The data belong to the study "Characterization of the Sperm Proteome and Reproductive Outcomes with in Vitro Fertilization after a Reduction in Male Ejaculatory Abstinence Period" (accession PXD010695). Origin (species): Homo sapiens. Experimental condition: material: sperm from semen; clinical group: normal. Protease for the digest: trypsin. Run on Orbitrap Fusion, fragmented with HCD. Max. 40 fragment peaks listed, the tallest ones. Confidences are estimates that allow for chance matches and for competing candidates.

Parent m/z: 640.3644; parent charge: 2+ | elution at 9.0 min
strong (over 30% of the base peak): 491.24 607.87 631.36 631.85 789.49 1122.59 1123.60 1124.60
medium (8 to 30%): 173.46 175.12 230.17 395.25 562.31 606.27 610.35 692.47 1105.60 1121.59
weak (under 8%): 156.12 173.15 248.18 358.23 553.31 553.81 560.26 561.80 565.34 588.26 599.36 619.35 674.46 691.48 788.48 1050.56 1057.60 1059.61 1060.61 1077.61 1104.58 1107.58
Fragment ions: y1 175.12, y4 491.24, y5 606.27, b2 674.46, b3 789.49, b6²⁺ 553.31, parent-H2O²⁺ 631.36, parent-NH3²⁺ 631.85, tag ion 230.17, b6²⁺ isotope 553.81
Shortlist:
* (tmt)-SK(tmt)N(deam)GMQR (0.85)
Modified residues: a TMT 6/10/11-plex tag on the N-terminus, a TMT 6/10/11-plex tag on K2 and deamidation on N3; Calculated monoisotopic mass: 1278.7120 Da; Error: +1.8 ppm; Explained intensity: 50%; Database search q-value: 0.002; Protein: Nuclear pore membrane glycoprotein 210-like (NUP210L, Q5VU65); Residues: 1681-1687; Order not shown by the fragments: S1-K2, G4-Q6